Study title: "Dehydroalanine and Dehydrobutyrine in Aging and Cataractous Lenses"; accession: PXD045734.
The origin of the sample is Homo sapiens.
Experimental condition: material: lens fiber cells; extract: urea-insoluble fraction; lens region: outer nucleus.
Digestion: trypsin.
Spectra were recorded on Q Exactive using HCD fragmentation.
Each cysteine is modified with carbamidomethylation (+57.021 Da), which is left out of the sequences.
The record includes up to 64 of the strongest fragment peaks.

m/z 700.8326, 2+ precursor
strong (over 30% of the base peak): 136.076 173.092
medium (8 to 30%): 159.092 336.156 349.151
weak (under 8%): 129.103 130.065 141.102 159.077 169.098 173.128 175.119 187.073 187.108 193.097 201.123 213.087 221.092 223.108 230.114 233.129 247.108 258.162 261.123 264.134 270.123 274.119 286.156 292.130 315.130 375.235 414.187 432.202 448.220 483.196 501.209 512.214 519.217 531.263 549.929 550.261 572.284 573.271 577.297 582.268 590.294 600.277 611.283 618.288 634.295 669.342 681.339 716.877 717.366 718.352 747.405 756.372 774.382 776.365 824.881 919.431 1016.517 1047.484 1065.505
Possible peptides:
1. VSSGTWVGYQYPG (99%)
Modifications: none; Mass error: +7.0 ppm; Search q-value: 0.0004; From protein: Beta-crystallin B1 (CRYBB1, P53674); Precursor neutral mass: 1399.651 Da; Cleavage: one end was not made by the enzyme
Peak identities: 173.09 y2 | 336.16 y3 | 187.11 b2 | 432.20 b5 | 618.29 b6 | 717.37 b7 | 774.38 b8 | 1065.51 b10 | 169.10 b2-H2O | 600.28 b6-H2O | 756.37 b8-H2O | 919.43 b9-H2O | 1047.48 b10-H2O | 590.29 a6 | 159.08 internal GT | 193.10 internal GY-CO | 221.09 internal GY | 233.13 internal YP-CO | 258.16 internal WV-CO | 261.12 internal YP | 264.13 internal YQ-CO | 286.16 internal WV | 292.13 internal YQ | 349.15 internal GYQ | 448.22 internal VGYQ | 512.21 internal GYQY | 136.08 Y immonium | 159.09 W immonium